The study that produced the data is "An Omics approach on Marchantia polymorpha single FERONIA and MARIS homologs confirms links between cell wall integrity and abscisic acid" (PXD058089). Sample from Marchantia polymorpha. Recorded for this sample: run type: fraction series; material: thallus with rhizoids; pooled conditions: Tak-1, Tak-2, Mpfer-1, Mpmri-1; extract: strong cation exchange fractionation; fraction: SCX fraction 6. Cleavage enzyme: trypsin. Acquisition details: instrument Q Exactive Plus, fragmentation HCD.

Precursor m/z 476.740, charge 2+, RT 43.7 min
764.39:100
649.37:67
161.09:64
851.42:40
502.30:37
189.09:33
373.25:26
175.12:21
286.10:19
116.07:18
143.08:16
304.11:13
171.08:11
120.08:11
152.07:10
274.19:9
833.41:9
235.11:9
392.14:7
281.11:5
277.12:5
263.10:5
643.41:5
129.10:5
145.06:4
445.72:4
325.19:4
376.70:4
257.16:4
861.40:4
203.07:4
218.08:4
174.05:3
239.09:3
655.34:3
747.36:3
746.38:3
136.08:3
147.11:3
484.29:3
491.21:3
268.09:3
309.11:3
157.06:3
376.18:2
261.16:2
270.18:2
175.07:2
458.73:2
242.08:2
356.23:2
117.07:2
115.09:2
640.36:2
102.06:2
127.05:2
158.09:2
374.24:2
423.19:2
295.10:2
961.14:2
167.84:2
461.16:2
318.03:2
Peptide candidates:
* TSDFEVVR - high
Modifications: none | Share of listed intensity explained: 80% | Backbone bonds with an ion: 7 of 7 | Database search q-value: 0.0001 | Protein match: phenylalanine--tRNA ligase (AXG93_3340s1210, A0A176VSH9) | Position in protein: 505-512 | Protein's organism: Marchantia polymorpha | Observed mass: 951.465 Da | Order taken from the database: none
Peak assignments: [(175.12, "y1"), (274.19, "y2"), (373.25, "y3"), (502.30, "y4"), (649.37, "y5"), (325.19, "y5++"), (764.39, "y6"), (851.42, "y7"), (189.09, "b2"), (304.11, "b3"), (158.09, "y1-NH3"), (257.16, "y2-NH3"), (356.23, "y3-NH3"), (484.29, "y4-H2O"), (746.38, "y6-H2O"), (747.36, "y6-NH3"), (833.41, "y7-H2O"), (171.08, "b2-H2O"), (286.10, "b3-H2O"), (161.09, "a2"), (175.07, "int SD-CO"), (203.07, "int SD"), (235.11, "int DF-CO"), (263.10, "int DF"), (277.12, "int FE"), (376.18, "int FEV"), (392.14, "int DFE"), (491.21, "int DFEV"), (102.06, "immonium E"), (120.08, "immonium F")]